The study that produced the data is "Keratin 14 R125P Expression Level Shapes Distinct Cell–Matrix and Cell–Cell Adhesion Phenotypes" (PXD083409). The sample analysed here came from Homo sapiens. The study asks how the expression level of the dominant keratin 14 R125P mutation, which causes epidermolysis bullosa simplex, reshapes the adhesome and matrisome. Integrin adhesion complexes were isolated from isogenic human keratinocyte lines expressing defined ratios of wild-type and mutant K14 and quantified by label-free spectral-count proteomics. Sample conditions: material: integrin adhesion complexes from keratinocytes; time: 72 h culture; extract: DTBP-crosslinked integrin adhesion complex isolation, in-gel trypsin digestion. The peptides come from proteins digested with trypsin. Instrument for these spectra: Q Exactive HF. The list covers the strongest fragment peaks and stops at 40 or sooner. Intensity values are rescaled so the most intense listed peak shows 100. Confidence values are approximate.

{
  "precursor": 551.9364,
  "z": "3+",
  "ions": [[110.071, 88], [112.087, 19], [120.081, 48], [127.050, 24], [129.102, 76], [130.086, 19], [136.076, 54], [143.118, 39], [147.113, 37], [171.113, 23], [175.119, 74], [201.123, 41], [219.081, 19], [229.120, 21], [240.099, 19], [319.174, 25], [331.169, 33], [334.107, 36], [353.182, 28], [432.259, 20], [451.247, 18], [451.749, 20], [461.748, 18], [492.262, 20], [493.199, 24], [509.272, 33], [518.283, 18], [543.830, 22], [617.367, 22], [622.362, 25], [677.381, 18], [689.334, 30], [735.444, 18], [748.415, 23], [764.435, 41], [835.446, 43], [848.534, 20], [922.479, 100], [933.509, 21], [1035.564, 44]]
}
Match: GDIDAM(ox)ISSAK(cam)SMVR
Confidence: fairly high, 90%
Modified residues: oxidation on M6 and carbamidomethylation on K11; Calculated monoisotopic mass: 1652.7862 Da; Precursor error: +0.7 ppm; Intensity explained: 31%; Protein: Laminin subunit alpha-3 (LAMA3, Q16787)
Marked peaks:
- 112.087: imm(R-NH3)
- 175.119: y1
- 334.107: DAM(ox) internal
- 461.748: y8^2
- 492.262: y4
- 518.283: y9^2
- 677.381: y5
- 748.415: y6
- 835.446: y7
- 922.479: y8
- 1035.564: y9